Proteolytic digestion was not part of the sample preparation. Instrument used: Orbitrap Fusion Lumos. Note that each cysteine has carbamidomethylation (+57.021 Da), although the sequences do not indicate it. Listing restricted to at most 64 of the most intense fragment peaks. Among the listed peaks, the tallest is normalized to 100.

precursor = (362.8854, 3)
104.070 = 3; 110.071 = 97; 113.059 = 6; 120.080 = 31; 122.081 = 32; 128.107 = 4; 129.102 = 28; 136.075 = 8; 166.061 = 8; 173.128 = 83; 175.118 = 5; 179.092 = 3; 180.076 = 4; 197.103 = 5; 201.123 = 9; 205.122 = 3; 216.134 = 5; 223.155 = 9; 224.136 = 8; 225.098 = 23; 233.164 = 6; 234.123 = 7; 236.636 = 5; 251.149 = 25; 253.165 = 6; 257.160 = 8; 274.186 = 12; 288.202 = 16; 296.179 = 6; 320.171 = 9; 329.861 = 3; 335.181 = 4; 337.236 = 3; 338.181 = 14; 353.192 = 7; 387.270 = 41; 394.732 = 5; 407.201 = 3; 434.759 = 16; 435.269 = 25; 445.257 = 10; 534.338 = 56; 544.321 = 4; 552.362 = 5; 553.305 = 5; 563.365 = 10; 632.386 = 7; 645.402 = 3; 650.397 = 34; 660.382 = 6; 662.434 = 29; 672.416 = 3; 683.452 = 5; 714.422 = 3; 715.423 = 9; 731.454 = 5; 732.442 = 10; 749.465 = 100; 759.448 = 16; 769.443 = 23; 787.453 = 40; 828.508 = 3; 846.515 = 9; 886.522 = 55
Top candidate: SLHSKFIRV
Confidence: 99%
Mods: none; Calculated monoisotopic mass: 1085.6346 Da; Precursor error: -0.2 ppm; Intensity explained: 64%; Cleavages seen: 6 of 8; Measured neutral mass: 1085.634 Da; Stretches of unproven order: S1-L2, R8-V9
Annotated peaks:
110.071 → immonium H
120.080 → immonium F
173.128 → a2+
197.103 → int. HS-CO
201.123 → b2+
216.134 → int. SK
223.155 → int. LH-CO
225.098 → int. HS
251.149 → int. LH
257.160 → y2-NH3+
274.186 → y2+
296.179 → y7+++
320.171 → b3-H2O+
335.181 → int. HSK-H2O
338.181 → b3+
353.192 → int. HSK
387.270 → y3+
407.201 → b4-H2O+
434.759 → y7-H2O++
534.338 → y4+
553.305 → b5+
645.402 → y5-NH3+
662.434 → y5+
731.454 → y6-H2O+
732.442 → y6-NH3+
749.465 → y6+
886.522 → y7+